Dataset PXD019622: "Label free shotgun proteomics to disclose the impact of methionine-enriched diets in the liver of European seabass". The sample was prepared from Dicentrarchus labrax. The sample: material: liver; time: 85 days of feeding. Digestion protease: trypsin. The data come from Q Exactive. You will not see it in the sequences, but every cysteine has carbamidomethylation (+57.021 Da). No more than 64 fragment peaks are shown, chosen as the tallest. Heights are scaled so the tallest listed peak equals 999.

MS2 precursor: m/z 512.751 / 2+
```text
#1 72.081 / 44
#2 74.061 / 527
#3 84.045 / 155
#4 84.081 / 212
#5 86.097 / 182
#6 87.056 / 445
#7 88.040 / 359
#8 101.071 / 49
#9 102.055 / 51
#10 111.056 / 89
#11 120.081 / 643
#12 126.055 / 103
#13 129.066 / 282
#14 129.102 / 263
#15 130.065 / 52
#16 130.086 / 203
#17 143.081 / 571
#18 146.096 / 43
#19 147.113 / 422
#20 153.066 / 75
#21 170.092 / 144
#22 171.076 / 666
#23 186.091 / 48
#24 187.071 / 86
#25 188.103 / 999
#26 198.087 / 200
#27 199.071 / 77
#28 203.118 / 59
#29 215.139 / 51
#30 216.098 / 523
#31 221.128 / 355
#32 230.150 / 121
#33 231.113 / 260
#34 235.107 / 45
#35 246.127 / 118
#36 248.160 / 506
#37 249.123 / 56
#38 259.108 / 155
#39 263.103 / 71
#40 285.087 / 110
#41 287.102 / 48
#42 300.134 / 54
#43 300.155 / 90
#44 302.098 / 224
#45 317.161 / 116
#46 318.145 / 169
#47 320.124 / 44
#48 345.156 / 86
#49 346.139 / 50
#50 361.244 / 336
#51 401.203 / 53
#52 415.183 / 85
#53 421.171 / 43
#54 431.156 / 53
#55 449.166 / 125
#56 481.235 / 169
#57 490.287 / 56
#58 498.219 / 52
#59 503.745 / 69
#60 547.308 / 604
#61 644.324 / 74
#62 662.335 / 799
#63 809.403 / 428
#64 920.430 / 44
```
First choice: NTFDGELTK (firm, 99%)
PTMs: none; Chemical formula: C44H69N11O17; Theoretical neutral mass: 1023.4873 Da; Intensity explained: 75%; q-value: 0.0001; Neutral mass: 1023.487 Da; Residues the ladder does not order: N1-T2
Marked peaks: {"147.11": "y1", "248.16": "y2", "361.24": "y3", "490.29": "y4", "547.31": "y5", "662.34": "y6", "809.40": "y7", "216.10": "b2", "129.10": "y1-H2O", "130.09": "y1-NH3", "230.15": "y2-H2O", "644.32": "y6-H2O", "198.09": "b2-H2O", "199.07": "b2-NH3", "345.16": "b3-H2O", "346.14": "b3-NH3", "87.06": "a1", "188.10": "a2", "503.75": "precursor-H2O++", "187.07": "internal-GE", "215.14": "internal-LT", "221.13": "internal-TF-CO", "231.11": "internal-TF-H2O", "235.11": "internal-FD-CO", "249.12": "internal-TF", "263.10": "internal-FD", "300.16": "internal-GEL", "302.10": "internal-DGE", "320.12": "internal-FDG", "401.20": "internal-GELT", "415.18": "internal-DGEL", "421.17": "internal-TFDG", "449.17": "internal-FDGE", "74.06": "immonium T", "84.05": "immonium E-H2O", "84.08": "immonium K-NH3", "86.10": "immonium L/I", "88.04": "immonium D", "102.06": "immonium E", "120.08": "immonium F"}